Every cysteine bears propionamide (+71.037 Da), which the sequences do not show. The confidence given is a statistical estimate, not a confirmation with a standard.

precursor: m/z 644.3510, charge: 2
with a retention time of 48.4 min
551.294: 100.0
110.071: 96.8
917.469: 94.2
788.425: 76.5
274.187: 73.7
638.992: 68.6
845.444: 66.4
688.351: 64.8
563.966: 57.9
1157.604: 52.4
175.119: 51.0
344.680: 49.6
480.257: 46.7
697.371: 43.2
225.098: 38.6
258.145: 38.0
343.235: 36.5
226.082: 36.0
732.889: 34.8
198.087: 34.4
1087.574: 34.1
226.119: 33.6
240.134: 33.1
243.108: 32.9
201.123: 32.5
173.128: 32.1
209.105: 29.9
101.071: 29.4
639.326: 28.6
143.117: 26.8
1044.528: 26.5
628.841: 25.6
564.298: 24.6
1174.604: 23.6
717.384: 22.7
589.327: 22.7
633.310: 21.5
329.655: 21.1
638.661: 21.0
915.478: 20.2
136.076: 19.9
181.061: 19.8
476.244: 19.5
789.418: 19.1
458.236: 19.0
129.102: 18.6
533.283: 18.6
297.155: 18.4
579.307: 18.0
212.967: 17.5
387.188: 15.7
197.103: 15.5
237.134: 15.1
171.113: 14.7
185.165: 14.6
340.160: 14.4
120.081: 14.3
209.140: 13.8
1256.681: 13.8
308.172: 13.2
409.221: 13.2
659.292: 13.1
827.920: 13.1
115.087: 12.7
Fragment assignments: 175.119 -> y1, 274.187 -> y2, 476.244 -> y4, 589.327 -> y5, 717.384 -> y6, 788.425 -> y7, 917.469 -> y8, 1087.574 -> y10, 1174.604 -> y11, 201.123 -> b2, 258.145 -> b3, 458.236 -> y4-H2O, 240.134 -> b3-H2O, 173.128 -> a2, 387.188 -> SGIE internal, 101.071 -> Imm-Q
Peptide call: ISGIEAQLSDVR, very strong, 99%
Formula: C54H94N16O20 | Monoisotopic mass: 1286.6830 Da | Cleavages seen: 10 of 11 | From protein: Keratin, type I cytoskeletal 19 (KRT19, P08728) | Protein positions: 341-352 | Organism: Bos taurus | Termini: one end was not made by the enzyme

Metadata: The sample comes from Bos taurus. Experimental condition: strain: German Holstein; material: kidney cortex and medulla; medium: total mixed ration, 15% crude protein. Digestion: trypsin. The instrument in this experiment was Q Exactive HF.